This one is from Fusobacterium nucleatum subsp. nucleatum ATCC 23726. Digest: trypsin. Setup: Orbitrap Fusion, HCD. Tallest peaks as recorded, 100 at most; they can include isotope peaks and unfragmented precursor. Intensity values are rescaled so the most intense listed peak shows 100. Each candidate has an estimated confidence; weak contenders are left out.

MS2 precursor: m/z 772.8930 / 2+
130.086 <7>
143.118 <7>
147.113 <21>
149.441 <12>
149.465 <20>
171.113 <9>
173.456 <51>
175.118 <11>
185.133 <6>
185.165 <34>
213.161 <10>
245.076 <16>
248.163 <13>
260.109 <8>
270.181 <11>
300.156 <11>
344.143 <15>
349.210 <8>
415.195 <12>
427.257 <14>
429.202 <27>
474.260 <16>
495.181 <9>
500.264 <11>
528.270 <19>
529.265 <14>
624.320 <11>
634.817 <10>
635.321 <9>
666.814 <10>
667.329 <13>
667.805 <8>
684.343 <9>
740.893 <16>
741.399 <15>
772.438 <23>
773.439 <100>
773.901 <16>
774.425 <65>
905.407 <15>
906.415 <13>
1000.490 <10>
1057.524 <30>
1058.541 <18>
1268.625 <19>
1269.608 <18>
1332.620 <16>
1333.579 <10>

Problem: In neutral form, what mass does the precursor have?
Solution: Result 1543.771 Da; calc: (m/z − 1.00728) × 2.

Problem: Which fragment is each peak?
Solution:
y1+ +K	147.113
y2+ +T	248.163
y3+ +T	349.210
y8+	1057.524
y8++	529.265
y11+ +GM[Oxidation]A	1332.620
y11++	666.814
b2+ +IV	213.161
b3+ +G	270.181
y1-NH3+	130.086
y11-CH4SO+	1268.625
y11-CH4SO++	634.817
a2+	185.165
precursor-CH4SO++	740.893
y11-CH4SO++ isotope	635.321
precursor-CH4SO++ isotope	741.399

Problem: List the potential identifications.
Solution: IVGM[Oxidation]APYRYETTK 99%

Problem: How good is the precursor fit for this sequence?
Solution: Compared with the calculated m/z (772.8925), the error amounts to +0.6 ppm.

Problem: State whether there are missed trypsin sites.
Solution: Yes, 1: after R8.

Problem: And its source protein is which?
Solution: Efflux ABC transporter, permease protein (HMPREF0397_0848, D5RCB3), residues 88 to 100.